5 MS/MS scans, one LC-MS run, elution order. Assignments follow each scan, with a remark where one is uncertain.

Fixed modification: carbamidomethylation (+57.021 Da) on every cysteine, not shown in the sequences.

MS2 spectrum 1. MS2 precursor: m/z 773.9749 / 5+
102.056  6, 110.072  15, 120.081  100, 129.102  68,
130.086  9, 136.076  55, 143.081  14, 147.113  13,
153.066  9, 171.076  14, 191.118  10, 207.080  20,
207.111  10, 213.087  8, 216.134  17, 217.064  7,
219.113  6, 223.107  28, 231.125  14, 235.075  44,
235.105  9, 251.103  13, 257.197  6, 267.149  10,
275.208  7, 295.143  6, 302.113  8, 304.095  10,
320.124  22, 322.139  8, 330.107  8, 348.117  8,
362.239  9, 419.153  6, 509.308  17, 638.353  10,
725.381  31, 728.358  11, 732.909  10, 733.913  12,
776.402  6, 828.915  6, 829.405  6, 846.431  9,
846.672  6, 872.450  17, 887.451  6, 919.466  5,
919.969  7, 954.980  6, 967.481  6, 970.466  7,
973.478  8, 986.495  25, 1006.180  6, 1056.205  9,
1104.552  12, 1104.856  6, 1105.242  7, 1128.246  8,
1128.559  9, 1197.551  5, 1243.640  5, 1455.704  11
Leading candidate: M(ox)SSYAFFVQTCREEHKKKHPDASVNFSEFSKK
Match probability: 0.90
Alternative assignments: n/a
Intensity explained: 71% | Cleavages seen: 12 of 31 | Observed mass: 3864.838 Da
Ions assigned:
102.056  6 imm. E, 110.072  15 imm. H, 120.081  100 imm. F, 129.102  68 y1-H2O,
130.086  9 y1-NH3, 136.076  55 imm. Y, 143.081  14 ?, 147.113  13 y1,
153.066  9 ?, 171.076  14 b2-CH4SO, 191.118  10 internal-AF-CO, 207.080  20 a2,
207.111  10 ?, 213.087  8 internal-PD, 216.134  17 internal-SK, 217.064  7 b2-H2O,
219.113  6 internal-AF, 223.107  28 internal-SY-CO, 231.125  14 ?, 235.075  44 b2,
235.105  9 ?, 251.103  13 internal-SY, 257.197  6 y2-H2O, 267.149  10 internal-FF-CO,
275.208  7 y2, 295.143  6 internal-FF, 302.113  8 ?, 304.095  10 b3-H2O,
320.124  22 ?, 322.139  8 internal-SYA, 330.107  8 ?, 348.117  8 ?,
362.239  9 y3, 419.153  6 ?, 509.308  17 y4, 638.353  10 y5,
725.381  31 y6, 728.358  11 y13 2+, 732.909  10 ?, 733.913  12 ?,
776.402  6 ?, 828.915  6 ?, 829.405  6 ?, 846.431  9 ?,
846.672  6 ?, 872.450  17 y7, 887.451  6 ?, 919.466  5 ?,
919.969  7 ?, 954.980  6 ?, 967.481  6 ?, 970.466  7 ?,
973.478  8 ?, 986.495  25 y8, 1006.180  6 y25 3+, 1056.205  9 ?,
1104.552  12 ?, 1104.856  6 ?, 1105.242  7 ?, 1128.246  8 ?,
1128.559  9 ?, 1197.551  5 b19-NH3 2+, 1243.640  5 y11, 1455.704  11 y13

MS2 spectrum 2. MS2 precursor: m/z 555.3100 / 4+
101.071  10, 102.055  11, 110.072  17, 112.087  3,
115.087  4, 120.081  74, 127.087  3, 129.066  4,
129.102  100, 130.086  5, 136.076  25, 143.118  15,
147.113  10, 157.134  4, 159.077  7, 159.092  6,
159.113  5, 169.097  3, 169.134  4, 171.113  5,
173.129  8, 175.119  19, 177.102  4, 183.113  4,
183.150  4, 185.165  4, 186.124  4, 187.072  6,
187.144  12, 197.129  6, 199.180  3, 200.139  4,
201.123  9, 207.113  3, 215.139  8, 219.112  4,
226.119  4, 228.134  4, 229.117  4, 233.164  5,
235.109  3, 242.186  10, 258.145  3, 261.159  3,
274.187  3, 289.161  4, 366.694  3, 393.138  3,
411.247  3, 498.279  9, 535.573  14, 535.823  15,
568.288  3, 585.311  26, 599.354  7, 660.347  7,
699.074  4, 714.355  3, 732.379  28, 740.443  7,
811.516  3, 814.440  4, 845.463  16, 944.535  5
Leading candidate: LKTLQDKDGFGAVLFSSHVR
Match probability: 0.90
Alternative assignments: n/a
Intensity explained: 37% | Cleavages seen: 9 of 19 | Observed mass: 2217.211 Da
Ions assigned:
101.071  10 imm. Q, 102.055  11 ?, 110.072  17 imm. H, 112.087  3 imm. R-NH3,
115.087  4 ?, 120.081  74 imm. F, 127.087  3 ?, 129.066  4 ?,
129.102  100 ?, 130.086  5 ?, 136.076  25 ?, 143.118  15 ?,
147.113  10 ?, 157.134  4 ?, 159.077  7 ?, 159.092  6 ?,
159.113  5 ?, 169.097  3 ?, 169.134  4 ?, 171.113  5 ?,
173.129  8 ?, 175.119  19 y1, 177.102  4 ?, 183.113  4 ?,
183.150  4 ?, 185.165  4 ?, 186.124  4 ?, 187.072  6 ?,
187.144  12 ?, 197.129  6 ?, 199.180  3 ?, 200.139  4 ?,
201.123  9 ?, 207.113  3 ?, 215.139  8 ?, 219.112  4 ?,
226.119  4 ?, 228.134  4 internal-GAV, 229.117  4 ?, 233.164  5 ?,
235.109  3 ?, 242.186  10 b2, 258.145  3 ?, 261.159  3 ?,
274.187  3 y2, 289.161  4 ?, 366.694  3 y6 2+, 393.138  3 ?,
411.247  3 y3, 498.279  9 y4, 535.573  14 ?, 535.823  15 ?,
568.288  3 y5-NH3, 585.311  26 y5, 599.354  7 ?, 660.347  7 ?,
699.074  4 ?, 714.355  3 ?, 732.379  28 y6, 740.443  7 ?,
811.516  3 ?, 814.440  4 ?, 845.463  16 y7, 944.535  5 y8

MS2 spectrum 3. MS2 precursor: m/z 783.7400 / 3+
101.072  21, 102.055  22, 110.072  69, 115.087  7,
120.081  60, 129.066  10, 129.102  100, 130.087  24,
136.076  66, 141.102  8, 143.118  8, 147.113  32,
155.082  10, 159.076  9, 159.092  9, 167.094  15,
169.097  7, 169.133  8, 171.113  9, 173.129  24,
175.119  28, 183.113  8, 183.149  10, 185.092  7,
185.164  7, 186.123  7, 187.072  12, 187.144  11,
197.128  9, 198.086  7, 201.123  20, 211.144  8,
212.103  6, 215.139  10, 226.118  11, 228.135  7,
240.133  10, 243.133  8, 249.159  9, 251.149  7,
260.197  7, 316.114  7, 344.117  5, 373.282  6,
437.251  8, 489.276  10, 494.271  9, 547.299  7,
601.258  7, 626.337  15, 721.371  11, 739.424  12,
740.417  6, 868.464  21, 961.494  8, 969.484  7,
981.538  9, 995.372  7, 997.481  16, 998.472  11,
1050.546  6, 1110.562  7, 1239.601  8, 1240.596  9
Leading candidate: YLNRFSSELEQIELHNSIR via the M+1 peak
Match probability: 0.90
Alternative assignments: n/a
Intensity explained: 42% | Cleavages seen: 10 of 18 | Observed mass: 2348.198 Da (M+1 peak)
Ions assigned:
101.072  21 imm. Q, 102.055  22 imm. E, 110.072  69 imm. H, 115.087  7 ?,
120.081  60 imm. F, 129.066  10 ?, 129.102  100 ?, 130.087  24 ?,
136.076  66 imm. Y, 141.102  8 ?, 143.118  8 ?, 147.113  32 ?,
155.082  10 ?, 159.076  9 ?, 159.092  9 ?, 167.094  15 ?,
169.097  7 ?, 169.133  8 ?, 171.113  9 ?, 173.129  24 ?,
175.119  28 y1, 183.113  8 ?, 183.149  10 ?, 185.092  7 ?,
185.164  7 ?, 186.123  7 ?, 187.072  12 ?, 187.144  11 ?,
197.128  9 ?, 198.086  7 ?, 201.123  20 ?, 211.144  8 ?,
212.103  6 ?, 215.139  10 ?, 226.118  11 ?, 228.135  7 ?,
240.133  10 ?, 243.133  8 ?, 249.159  9 a2, 251.149  7 ?,
260.197  7 ?, 316.114  7 ?, 344.117  5 ?, 373.282  6 ?,
437.251  8 ?, 489.276  10 y4, 494.271  9 ?, 547.299  7 b4,
601.258  7 ?, 626.337  15 y5, 721.371  11 ?, 739.424  12 y6,
740.417  6 ?, 868.464  21 y7, 961.494  8 ?, 969.484  7 a8,
981.538  9 y8, 995.372  7 ?, 997.481  16 b8, 998.472  11 ?,
1050.546  6 ?, 1110.562  7 b9, 1239.601  8 b10, 1240.596  9 b10 M+1

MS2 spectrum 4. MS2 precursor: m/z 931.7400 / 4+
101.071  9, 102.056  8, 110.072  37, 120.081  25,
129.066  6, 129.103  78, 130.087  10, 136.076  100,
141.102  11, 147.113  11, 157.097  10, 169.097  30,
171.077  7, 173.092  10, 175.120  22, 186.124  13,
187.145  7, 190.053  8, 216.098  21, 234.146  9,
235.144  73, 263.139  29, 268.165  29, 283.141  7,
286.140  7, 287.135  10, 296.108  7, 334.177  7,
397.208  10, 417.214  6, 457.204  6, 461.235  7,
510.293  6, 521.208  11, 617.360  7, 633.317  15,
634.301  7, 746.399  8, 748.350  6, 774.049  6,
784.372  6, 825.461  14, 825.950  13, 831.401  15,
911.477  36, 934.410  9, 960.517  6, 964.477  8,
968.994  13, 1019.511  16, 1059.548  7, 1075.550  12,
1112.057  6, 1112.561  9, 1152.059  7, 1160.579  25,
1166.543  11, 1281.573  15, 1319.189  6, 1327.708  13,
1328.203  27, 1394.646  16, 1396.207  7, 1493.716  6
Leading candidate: YVATLGVEVHPLVFHTNRGPIKFNVWDTAGQEK via the M+1 peak
Match probability: 0.50
Alternative assignments: YVATLGVEVHPLVFHTNRGPIKFN(deam)VWDTAGQEK, 0.25; YVATLGVEVHPLVFHTN(deam)RGPIKFNVWDTAGQEK, 0.20
Observed mass: 3722.931 Da (M+1 peak)
Ions assigned, assuming the first:
101.071  9 imm. Q, 102.056  8 imm. E, 110.072  37 imm. H, 120.081  25 imm. F,
129.066  6 ?, 129.103  78 y1-H2O, 130.087  10 y1-NH3, 136.076  100 imm. Y,
141.102  11 ?, 147.113  11 y1, 157.097  10 ?, 169.097  30 ?,
171.077  7 ?, 173.092  10 ?, 175.120  22 ?, 186.124  13 ?,
187.145  7 ?, 190.053  8 ?, 216.098  21 ?, 234.146  9 ?,
235.144  73 a2, 263.139  29 b2, 268.165  29 internal-GPI, 283.141  7 ?,
286.140  7 internal-GVE, 287.135  10 ?, 296.108  7 ?, 334.177  7 b3,
397.208  10 ?, 417.214  6 b4-H2O, 457.204  6 ?, 461.235  7 y4,
510.293  6 ?, 521.208  11 ?, 617.360  7 ?, 633.317  15 y6,
634.301  7 ?, 746.399  8 ?, 748.350  6 y7, 774.049  6 ?,
784.372  6 ?, 825.461  14 ?, 825.950  13 ?, 831.401  15 ?,
911.477  36 ?, 934.410  9 y8, 960.517  6 ?, 964.477  8 ?,
968.994  13 ?, 1019.511  16 ?, 1059.548  7 ?, 1075.550  12 ?,
1112.057  6 ?, 1112.561  9 ?, 1152.059  7 ?, 1160.579  25 ?,
1166.543  11 ?, 1281.573  15 ?, 1319.189  6 y23-NH3 2+, 1327.708  13 y23 2+,
1328.203  27 y23 2+ M+1, 1394.646  16 ?, 1396.207  7 y24 2+, 1493.716  6 ?

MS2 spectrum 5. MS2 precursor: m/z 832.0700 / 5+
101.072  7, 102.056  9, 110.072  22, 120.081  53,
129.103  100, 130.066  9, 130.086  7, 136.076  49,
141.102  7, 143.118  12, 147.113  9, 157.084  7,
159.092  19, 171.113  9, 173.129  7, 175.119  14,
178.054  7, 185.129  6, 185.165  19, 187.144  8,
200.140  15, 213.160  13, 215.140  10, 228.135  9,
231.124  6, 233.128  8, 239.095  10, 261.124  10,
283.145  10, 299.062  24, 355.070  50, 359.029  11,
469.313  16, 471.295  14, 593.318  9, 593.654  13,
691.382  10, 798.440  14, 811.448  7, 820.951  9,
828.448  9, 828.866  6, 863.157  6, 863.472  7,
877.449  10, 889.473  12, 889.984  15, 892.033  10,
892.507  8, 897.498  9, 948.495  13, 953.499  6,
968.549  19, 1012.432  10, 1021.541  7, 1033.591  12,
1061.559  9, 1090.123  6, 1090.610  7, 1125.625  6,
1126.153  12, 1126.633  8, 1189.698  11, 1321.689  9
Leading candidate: STITSREIQTAVRLLLPGELAKHAVSEGTKAVTKYTSAK via the M+1 peak
Match probability: 0.90
Alternative assignments: n/a
Intensity explained: 41% | Cleavages seen: 10 of 38 | Observed mass: 4155.314 Da (M+1 peak)
Ions assigned:
101.072  7 imm. Q, 102.056  9 imm. E, 110.072  22 imm. H, 120.081  53 ?,
129.103  100 y1-H2O, 130.066  9 ?, 130.086  7 y1-NH3, 136.076  49 imm. Y,
141.102  7 ?, 143.118  12 ?, 147.113  9 y1, 157.084  7 ?,
159.092  19 ?, 171.113  9 ?, 173.129  7 ?, 175.119  14 ?,
178.054  7 ?, 185.129  6 ?, 185.165  19 ?, 187.144  8 ?,
200.140  15 y2-H2O, 213.160  13 ?, 215.140  10 ?, 228.135  9 ?,
231.124  6 ?, 233.128  8 ?, 239.095  10 ?, 261.124  10 ?,
283.145  10 ?, 299.062  24 ?, 355.070  50 ?, 359.029  11 ?,
469.313  16 ?, 471.295  14 ?, 593.318  9 y17 3+, 593.654  13 y17 3+ M+1,
691.382  10 ?, 798.440  14 y7, 811.448  7 ?, 820.951  9 y16 2+,
828.448  9 precursor-NH3 5+, 828.866  6 ?, 863.157  6 ?, 863.472  7 ?,
877.449  10 ?, 889.473  12 y17 2+, 889.984  15 ?, 892.033  10 b16 2+,
892.507  8 ?, 897.498  9 y8, 948.495  13 ?, 953.499  6 ?,
968.549  19 y9, 1012.432  10 ?, 1021.541  7 ?, 1033.591  12 b19 2+,
1061.559  9 ?, 1090.123  6 b20 2+, 1090.610  7 ?, 1125.625  6 b21 2+,
1126.153  12 ?, 1126.633  8 ?, 1189.698  11 b22 2+, 1321.689  9 ?

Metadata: Sample origin: Homo sapiens. Recorded for this sample: material: peripheral blood mononuclear cells; treatment: inflammatory stimulation plus dexamethasone; extract: nuclear proteins; method: Q Exactive LC-MS/MS. The digestion used trypsin. The fragmentation method was HCD.